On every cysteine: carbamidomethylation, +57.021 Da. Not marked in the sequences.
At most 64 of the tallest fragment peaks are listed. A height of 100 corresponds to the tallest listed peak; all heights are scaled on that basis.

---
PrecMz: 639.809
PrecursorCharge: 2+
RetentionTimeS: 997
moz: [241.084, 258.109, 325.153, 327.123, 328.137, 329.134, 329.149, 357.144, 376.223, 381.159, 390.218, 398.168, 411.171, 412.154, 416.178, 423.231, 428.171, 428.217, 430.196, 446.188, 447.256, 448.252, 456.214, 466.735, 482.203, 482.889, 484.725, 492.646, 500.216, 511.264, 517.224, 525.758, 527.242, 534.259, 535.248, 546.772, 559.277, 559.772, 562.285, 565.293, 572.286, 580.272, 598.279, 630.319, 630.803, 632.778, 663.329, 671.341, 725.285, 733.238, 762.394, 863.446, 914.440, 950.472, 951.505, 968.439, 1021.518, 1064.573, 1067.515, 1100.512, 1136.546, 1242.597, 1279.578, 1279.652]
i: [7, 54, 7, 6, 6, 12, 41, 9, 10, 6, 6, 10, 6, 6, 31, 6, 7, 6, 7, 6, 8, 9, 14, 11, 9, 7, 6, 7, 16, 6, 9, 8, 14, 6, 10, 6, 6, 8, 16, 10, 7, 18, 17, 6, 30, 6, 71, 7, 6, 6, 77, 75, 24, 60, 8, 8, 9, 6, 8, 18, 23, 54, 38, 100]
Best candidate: AADASTVTDAASAK
Estimated confidence: 99%
Alternatives: none
Modified residues: none | Theoretical neutral mass: 1277.6099 Da | Intensity explained: 51% | Bond coverage: 9 of 13 | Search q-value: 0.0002 | From protein: Lipoprotein (CCNA_03938, A0A0H3IXN5) | Taxon: Caulobacter vibrioides | Precursor neutral mass: 1277.603 Da | Order not fixed by the main ion series: A11-K14
Ions assigned: y8 (762.394); y9 (863.446); y7 (663.329); y10 (950.472); b3 (258.109); b4 (329.149); b5 (416.178); precursor-H2O++ (630.803); y12 (1136.546); b7-H2O (598.279); y6 (562.285); y10-H2O++ (466.735); y4 (376.223); b5-H2O (398.168); b6 (517.224); y11 (1021.518); y12-H2O++ (559.772); y5 (447.256); y11++ (511.264)

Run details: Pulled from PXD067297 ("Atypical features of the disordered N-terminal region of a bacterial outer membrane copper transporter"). The sample under study is from Caulobacter vibrioides NA1000. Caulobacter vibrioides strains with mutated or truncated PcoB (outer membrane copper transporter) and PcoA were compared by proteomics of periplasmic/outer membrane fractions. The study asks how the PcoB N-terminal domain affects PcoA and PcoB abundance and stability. The sample: strain: NA1000; medium: PYE. Protein digestion was performed with trypsin. Measurements were performed with timsTOF Pro as the instrument.